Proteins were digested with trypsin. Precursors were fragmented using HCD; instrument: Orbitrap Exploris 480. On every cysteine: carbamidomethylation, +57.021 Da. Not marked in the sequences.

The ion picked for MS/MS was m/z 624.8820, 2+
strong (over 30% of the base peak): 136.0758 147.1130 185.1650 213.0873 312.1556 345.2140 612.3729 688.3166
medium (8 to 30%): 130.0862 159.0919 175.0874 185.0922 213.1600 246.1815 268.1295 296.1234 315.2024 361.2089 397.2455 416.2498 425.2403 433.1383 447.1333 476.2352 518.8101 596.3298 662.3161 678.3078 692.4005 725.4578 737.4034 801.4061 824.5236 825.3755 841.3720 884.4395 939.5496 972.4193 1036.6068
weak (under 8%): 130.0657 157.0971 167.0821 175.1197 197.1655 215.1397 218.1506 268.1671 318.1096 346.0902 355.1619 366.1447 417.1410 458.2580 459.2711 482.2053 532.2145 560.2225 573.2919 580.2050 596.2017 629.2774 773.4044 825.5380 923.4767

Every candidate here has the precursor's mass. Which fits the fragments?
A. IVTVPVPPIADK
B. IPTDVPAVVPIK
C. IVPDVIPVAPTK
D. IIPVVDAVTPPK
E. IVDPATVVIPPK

Pick C, IVPDVIPVAPTK. b and y ions matched: 4 for A, 1 for B, 11 for C, 2 for D and 6 for E.

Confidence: 99%
Matched peaks: y_1-NH3 at 130.0862; y_1 at 147.1130; a_2 at 185.1650; b_2 at 213.1600; internal PVA at 268.1671; internal VPD at 312.1556; y_3 at 345.2140; a_4 at 397.2455; y_4 at 416.2498; b_4 at 425.2403; y_10²⁺ at 518.8101; y_6 at 612.3729; y_7 at 725.4578; y_8 at 824.5236; y_9 at 939.5496; y_10 at 1036.6068
Likely interfering peptide: KITDDDLTM[Oxidation]YWDDVK (3+), giving y_2 at 246.1815; y_3 at 361.2089; y_4 at 476.2352; b_5 at 573.2919; y_5 at 662.3161; b_6 at 688.3166; b_7 at 801.4061; y_6 at 825.3755; y_7 at 972.4193